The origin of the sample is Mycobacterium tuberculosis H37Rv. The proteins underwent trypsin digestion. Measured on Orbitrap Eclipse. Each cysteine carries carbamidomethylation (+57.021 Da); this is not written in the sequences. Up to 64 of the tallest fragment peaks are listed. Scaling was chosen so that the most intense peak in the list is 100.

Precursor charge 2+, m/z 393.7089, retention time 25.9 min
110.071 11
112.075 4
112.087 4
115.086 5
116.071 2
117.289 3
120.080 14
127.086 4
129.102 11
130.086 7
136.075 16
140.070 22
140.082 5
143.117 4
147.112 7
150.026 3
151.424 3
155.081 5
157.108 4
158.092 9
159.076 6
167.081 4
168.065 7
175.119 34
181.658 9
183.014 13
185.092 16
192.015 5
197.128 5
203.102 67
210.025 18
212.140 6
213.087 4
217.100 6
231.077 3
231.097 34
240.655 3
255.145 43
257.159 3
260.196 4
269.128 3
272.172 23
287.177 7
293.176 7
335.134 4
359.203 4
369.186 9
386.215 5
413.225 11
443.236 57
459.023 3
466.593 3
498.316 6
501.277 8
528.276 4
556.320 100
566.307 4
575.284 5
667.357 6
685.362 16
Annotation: R-NH3 immonium (112.087) | y1-H2O (157.108) | y1-NH3 (158.092) | y1 (175.119) | a2 (203.102) | b2-H2O (213.087) | b2 (231.097) | y2-NH3 (255.145) | y2 (272.172) | y3-NH3 (369.186) | y3 (386.215) | y4 (443.236) | y5 (556.320) | y6-H2O (667.357) | y6 (685.362)
Ranked matches:
1. TELGNPR | confident
Mods: none; Chemical formula: C32H55N11O12; Calculated mass: 785.4032 Da; Mass error: +0.1 ppm; Share of listed intensity explained: 57%; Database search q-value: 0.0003; Protein match: Trehalose-6-phosphate synthase (otsA, P9WN11); Position in protein: 290-296